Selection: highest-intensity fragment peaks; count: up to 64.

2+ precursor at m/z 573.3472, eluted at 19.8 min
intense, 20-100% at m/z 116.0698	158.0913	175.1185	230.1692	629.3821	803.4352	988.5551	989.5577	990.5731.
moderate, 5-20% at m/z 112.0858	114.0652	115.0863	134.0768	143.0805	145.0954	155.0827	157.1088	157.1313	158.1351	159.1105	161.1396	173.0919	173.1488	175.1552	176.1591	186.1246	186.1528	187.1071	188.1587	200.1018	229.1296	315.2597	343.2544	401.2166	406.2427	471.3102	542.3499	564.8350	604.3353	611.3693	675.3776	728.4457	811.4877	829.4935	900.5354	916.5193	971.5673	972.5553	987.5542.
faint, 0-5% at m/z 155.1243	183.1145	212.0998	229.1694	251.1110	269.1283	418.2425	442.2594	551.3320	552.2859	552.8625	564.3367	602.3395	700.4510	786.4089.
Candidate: [TMT6plex]-IQASVTAAR
Est. probability: 0.99
Modifications: a TMT 6/10/11-plex tag on the N-terminus | Theoretical neutral mass: 1144.6767 Da | Precursor error: +2.7 ppm | Matched intensity: 60% | Bond coverage: 8 of 8 | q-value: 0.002 | Precursor neutral mass: 1144.680 Da
Identified fragments:
m/z 175.1185: y1+
m/z 418.2425: y4+
m/z 604.3353: y6+
m/z 675.3776: y7+
m/z 803.4352: y8+
m/z 343.2544: b1+
m/z 471.3102: b2+
m/z 542.3499: b3+
m/z 629.3821: b4+
m/z 728.4457: b5+
m/z 829.4935: b6+
m/z 900.5354: b7+
m/z 971.5673: b8+
m/z 157.1088: y1-H2O+
m/z 158.0913: y1-NH3+
m/z 229.1296: y2-NH3+
m/z 401.2166: y4-NH3+
m/z 786.4089: y8-NH3+
m/z 611.3693: b4-H2O+
m/z 811.4877: b6-H2O+
m/z 315.2597: a1+
m/z 700.4510: a5+
m/z 564.3367: precursor-H2O++
m/z 564.8350: precursor-NH3++
m/z 115.0863: internal AA-CO
m/z 143.0805: internal AA
m/z 145.0954: internal TA-CO
m/z 155.0827: internal TA-H2O
m/z 173.0919: internal TA
m/z 187.1071: internal SV
m/z 200.1018: internal QA
m/z 112.0858: imm(R-NH3)
m/z 230.1692: whole tag

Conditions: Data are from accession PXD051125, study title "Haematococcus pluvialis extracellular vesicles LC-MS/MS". Experimental condition: organism: Haematococcus pluvialis; material: extracellular vesicles from culture medium; treatment: high light (350 µmol/m2/s) and sodium acetate (45 mM) stress; extract: exosome protein extraction kit, tryptic peptides; method: TMT labelling, HPLC fractionation, LC-MS/MS. The proteins had been digested by trypsin.